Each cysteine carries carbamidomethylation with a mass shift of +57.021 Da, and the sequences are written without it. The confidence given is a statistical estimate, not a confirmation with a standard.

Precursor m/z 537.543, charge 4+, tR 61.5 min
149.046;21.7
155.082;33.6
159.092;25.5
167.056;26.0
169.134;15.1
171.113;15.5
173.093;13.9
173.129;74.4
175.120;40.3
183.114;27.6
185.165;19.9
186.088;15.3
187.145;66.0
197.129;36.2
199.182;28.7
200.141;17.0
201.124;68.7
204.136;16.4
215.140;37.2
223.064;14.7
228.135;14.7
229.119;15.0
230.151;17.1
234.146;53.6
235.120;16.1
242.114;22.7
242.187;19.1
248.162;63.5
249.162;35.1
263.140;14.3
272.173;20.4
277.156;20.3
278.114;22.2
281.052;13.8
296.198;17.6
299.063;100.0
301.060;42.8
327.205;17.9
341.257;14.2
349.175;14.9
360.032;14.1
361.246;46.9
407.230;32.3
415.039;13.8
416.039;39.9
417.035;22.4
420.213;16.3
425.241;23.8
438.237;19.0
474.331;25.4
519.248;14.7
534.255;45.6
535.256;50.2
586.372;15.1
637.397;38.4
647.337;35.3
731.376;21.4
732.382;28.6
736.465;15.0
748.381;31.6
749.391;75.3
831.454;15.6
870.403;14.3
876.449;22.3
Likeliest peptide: PGSITPHTKYEAEVYILTK (prob. 90%)
Mods: none; Neutral mass: 2146.143 Da; Residues the ladder does not order: P1-G2, I4-E13, T18-K19
What each peak is: y2 (248.162); y3 (361.246); y4 (474.331); y5 (637.397); y6 (736.465); b2 (155.082); b3 (242.114); y2-H2O (230.151); b5-H2O (438.237)

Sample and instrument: Species listed for the study: Candidatus Kuenenia stuttgartensis and Candidatus Brocadia sapporoensis. Recorded for this sample: material: enrichment culture biomass. Digestion enzyme: trypsin. Fragmentation by HCD; spectra measured on Q Exactive.